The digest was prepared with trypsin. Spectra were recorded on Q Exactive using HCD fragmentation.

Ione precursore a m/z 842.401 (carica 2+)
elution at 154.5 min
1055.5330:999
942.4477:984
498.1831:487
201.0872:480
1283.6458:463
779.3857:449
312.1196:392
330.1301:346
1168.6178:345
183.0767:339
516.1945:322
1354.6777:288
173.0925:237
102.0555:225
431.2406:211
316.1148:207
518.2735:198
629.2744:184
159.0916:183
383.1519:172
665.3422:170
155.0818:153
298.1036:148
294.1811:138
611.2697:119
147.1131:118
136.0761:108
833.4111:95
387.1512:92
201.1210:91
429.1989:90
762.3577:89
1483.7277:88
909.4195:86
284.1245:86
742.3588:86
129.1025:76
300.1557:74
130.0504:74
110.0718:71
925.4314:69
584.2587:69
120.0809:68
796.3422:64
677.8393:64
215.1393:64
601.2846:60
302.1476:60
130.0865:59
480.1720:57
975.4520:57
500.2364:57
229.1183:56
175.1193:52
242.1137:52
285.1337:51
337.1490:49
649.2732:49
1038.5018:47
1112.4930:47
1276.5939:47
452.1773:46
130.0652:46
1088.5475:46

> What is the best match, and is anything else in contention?
EAEADILYNFSHFK
Confidence: very strong, 99%

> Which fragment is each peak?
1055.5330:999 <y8>
942.4477:984 <y7>
498.1831:487 <b5-18>
201.0872:480 <b2>
1283.6458:463 <y10>
779.3857:449 <y6>
312.1196:392 <b3-18>
330.1301:346 <b3>
1168.6178:345 <y9>
183.0767:339 <b2-18>
516.1945:322 <b5>
1354.6777:288 <y11>
173.0925:237 <a2>
102.0555:225 <a1>
431.2406:211 <y3>
316.1148:207 <internal-EAD>
518.2735:198 <y4>
629.2744:184 <b6>
159.0916:183 <?>
383.1519:172 <?>
665.3422:170 <y5>
155.0818:153 <?>
298.1036:148 <internal-EAD-18>
294.1811:138 <y2>
611.2697:119 <b6-18>
147.1131:118 <y1>
136.0761:108 <Imm-Y>
833.4111:95 <?>
387.1512:92 <internal-AEAD>
201.1210:91 <?>
429.1989:90 <internal-EADI>
762.3577:89 <y6-17>
1483.7277:88 <y12>
909.4195:86 <?>
284.1245:86 <?>
742.3588:86 <b7>
129.1025:76 <y1-18>
300.1557:74 <internal-ADI>
130.0504:74 <?>
110.0718:71 <Imm-H>
925.4314:69 <?>
584.2587:69 <?>
120.0809:68 <Imm-F>
796.3422:64 <?>
677.8393:64 <y11^2>
215.1393:64 <?>
601.2846:60 <a6>
302.1476:60 <?>
130.0865:59 <y1-17>
480.1720:57 <?>
975.4520:57 <?>
500.2364:57 <?>
229.1183:56 <internal-DI>
175.1193:52 <?>
242.1137:52 <?>
285.1337:51 <internal-HF>
337.1490:49 <?>
649.2732:49 <?>
1038.5018:47 <y8-17>
1112.4930:47 <?>
1276.5939:47 <?>
452.1773:46 <?>
130.0652:46 <?>
1088.5475:46 <?>

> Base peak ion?
Identity of m/z 1055.5330: y8 - the last 8 residues (LYNFSHFK), charge 1+.

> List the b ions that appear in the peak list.
b2, b3, b5, b6 and b7.

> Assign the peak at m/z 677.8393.
m/z 677.8393 is due to y11^2, that is, the last 11 residues (ADILYNFSHFK), charge 2+.

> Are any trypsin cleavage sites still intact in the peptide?
Count: 0.